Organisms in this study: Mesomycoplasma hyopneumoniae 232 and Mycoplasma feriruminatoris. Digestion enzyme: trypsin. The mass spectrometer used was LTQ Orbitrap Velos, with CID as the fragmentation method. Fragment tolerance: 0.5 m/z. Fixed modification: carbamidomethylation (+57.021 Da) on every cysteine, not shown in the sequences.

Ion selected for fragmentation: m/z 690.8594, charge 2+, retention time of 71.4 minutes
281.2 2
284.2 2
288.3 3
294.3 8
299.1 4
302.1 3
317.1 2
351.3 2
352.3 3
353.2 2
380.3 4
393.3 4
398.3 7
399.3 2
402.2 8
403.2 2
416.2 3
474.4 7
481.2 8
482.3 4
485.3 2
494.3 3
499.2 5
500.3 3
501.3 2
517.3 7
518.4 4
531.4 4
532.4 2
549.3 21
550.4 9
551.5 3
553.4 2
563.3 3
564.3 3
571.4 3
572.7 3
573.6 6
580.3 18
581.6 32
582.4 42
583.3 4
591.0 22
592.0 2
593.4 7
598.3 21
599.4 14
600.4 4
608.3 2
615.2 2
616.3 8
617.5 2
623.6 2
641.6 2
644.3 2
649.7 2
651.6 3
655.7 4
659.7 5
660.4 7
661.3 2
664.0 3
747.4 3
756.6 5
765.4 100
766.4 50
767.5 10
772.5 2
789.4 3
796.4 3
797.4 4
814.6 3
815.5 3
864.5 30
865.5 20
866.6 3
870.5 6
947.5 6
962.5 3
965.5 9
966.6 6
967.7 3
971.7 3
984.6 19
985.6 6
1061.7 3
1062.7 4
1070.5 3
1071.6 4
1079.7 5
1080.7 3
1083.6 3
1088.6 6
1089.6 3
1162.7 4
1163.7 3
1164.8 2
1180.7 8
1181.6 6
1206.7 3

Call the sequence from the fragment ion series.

Taking the precursor at m/z 690.8594 with its charge of 2+, we get a neutral mass of 1379.704 Da.

For the y series, read from the C-terminus and start from water plus a proton (19.018):
y2 288.3: +269.3 = a gap that may be L/I + R (this step gives no order)
y3 402.2: +113.9 = N
y4 549.3: +147.1 = F
y6 765.4: +216.1 = a gap that may be D + T, or E + S (this step gives no order)
y7 864.5: +99.1 = V
y8 965.5: +101.0 = T
y9 1079.7: +114.2 = N
y10 1180.7: +101.0 = T
Delta (MH+ - last y): 200.0 = a gap that may be A + E, or L/I + S, or T + V (this step gives no order)

In the b series, reading runs from the N-terminus and begins at a proton (1.007):
b? 302.1: +301.1 = a gap that may be D + W (this step gives no order)
b? 416.2: +114.1 = N
b? 517.3: +101.1 = T
b? 616.3: +99.0 = V
b? 1206.7: +590.4 = unidentified residues
Delta mass, final b ion to full peptide (MH+ minus water): 156.0 = R

Between the cleavages of b 1206.7 and y 288.3, by the precursor mass: 113.3 = L/I

So far the sequence reads [gap 200.0]TNTV[gap 216.1]FNLR, with masses in place of the unread parts. L stands for leucine or isoleucine, which have the same mass.

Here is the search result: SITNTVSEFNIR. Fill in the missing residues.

SI accounts for the 200.0 gap (calc. 200.116).
SE accounts for the 216.1 gap (calc. 216.075).
Calculated mass 1379.704 Da; observed 1379.704 Da.

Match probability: 99%
Annotation:
| m/z | ion |
|---|---|
| 284.2 | b3-H2O |
| 288.3 | y2 |
| 302.1 | b3 |
| 398.3 | b4-H2O |
| 402.2 | y3 |
| 403.2 | y3+i |
| 416.2 | b4 |
| 499.2 | b5-H2O |
| 517.3 | b5 |
| 549.3 | y4 |
| 550.4 | y4+i |
| 591.0 | y10(2+) |
| 598.3 | b6-H2O |
| 616.3 | b6 |
| 617.5 | b6+i |
| 660.4 | y5-H2O |
| 747.4 | y6-H2O |
| 765.4 | y6 |
| 766.4 | y6+i |
| 815.5 | b8-NH3 |
| 864.5 | y7 |
| 865.5 | y7+i |
| 947.5 | y8-H2O |
| 962.5 | b9-NH3 |
| 965.5 | y8 |
| 966.6 | y8+i |
| 1061.7 | y9-H2O |
| 1079.7 | y9 |
| 1080.7 | y9+i |
| 1162.7 | y10-H2O |
| 1180.7 | y10 |
| 1181.6 | y10+i |
| 1206.7 | b11 |